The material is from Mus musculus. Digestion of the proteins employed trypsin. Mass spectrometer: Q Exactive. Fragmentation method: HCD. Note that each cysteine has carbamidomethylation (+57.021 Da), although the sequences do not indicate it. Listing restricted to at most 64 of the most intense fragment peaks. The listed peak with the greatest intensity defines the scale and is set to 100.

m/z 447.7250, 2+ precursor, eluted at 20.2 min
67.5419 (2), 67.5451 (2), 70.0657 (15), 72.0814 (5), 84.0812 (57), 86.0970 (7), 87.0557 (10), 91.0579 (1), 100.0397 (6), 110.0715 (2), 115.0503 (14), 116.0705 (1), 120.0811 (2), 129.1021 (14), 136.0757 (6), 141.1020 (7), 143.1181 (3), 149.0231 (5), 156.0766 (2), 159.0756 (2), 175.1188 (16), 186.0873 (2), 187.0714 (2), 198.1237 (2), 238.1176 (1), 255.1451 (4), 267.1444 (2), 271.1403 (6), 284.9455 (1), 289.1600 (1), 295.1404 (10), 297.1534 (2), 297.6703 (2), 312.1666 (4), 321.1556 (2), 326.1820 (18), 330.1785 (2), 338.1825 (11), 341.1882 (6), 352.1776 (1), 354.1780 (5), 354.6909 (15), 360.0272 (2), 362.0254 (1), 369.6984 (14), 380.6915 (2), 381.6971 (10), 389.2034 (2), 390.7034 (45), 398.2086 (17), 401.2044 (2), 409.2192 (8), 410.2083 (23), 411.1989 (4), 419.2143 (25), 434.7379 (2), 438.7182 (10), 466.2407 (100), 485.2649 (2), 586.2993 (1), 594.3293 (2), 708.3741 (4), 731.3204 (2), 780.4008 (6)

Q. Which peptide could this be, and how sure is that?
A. [Acetyl]-GSK[GG]GAYR, high

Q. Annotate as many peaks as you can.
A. y1 175.1188 | y2 338.1825 | y3 409.2192 | y4 466.2407 | y5 708.3741 | y5++ 354.6909 | y6++ 398.2086 | b1 100.0397 | b2 187.0714 | y2-NH3 321.1556 | y6-H2O++ 389.2034 | b3-H2O 411.1989 | a2 159.0756 | parent-H2O++ 438.7182 | Imm-Y 136.0757

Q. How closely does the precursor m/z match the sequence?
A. The m/z calculates to 447.7250, so the error is -0.1 ppm.